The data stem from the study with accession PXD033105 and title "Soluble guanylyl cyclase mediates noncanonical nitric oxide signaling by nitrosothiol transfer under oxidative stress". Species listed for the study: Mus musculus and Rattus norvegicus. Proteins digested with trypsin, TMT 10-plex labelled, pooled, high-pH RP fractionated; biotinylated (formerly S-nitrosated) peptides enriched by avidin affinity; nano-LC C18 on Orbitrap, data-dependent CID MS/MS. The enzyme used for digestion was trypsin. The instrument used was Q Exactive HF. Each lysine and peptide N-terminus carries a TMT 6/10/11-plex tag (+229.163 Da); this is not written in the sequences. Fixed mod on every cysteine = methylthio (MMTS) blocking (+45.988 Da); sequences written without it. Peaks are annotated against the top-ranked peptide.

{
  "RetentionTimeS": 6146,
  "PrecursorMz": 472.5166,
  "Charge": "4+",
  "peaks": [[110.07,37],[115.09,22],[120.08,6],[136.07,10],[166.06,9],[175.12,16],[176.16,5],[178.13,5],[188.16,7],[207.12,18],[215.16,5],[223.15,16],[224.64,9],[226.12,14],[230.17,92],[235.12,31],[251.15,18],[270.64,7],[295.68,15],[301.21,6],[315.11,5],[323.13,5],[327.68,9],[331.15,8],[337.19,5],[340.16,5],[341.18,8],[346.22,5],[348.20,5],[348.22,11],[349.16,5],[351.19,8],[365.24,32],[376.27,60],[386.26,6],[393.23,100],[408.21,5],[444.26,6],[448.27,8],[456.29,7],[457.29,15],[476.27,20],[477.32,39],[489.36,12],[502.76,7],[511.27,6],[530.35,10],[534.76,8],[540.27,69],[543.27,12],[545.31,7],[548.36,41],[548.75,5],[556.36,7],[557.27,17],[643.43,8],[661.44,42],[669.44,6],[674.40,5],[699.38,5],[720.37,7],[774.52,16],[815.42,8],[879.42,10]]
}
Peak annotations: y1 (376.27) | y2 (477.32) | y3 (548.36) | y4 (661.44) | y5 (774.52) | y6²⁺ (456.29) | y10²⁺ (674.40) | b1 (393.23) | b2 (540.27) | b5 (879.42) | b7²⁺ (557.27) | y3-H2O (530.35) | y4-H2O (643.43) | b2-CH4SO (476.27) | b5-CH4SO (815.42) | b7-NH3²⁺ (548.75) | a1 (365.24) | internal PH-CO (207.12) | internal HI-CO (223.15) | internal PQ (226.12) | internal PH (235.12) | internal HI (251.15) | internal PQN (340.16) | internal PHI (348.20) | internal NPH (349.16) | imm. H (110.07) | imm. Y (136.07) | cleaved tag (230.17)
Candidates, best first:
- YM(ox)PQNPHIIATK 0.99
Formula: C80[13C]8H141N19[15N]2O22S
Calculated mass: 1886.0490 Da
Mass error: -6.2 ppm
Matched intensity: 72%
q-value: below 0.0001
Precursor neutral mass: 1886.037 Da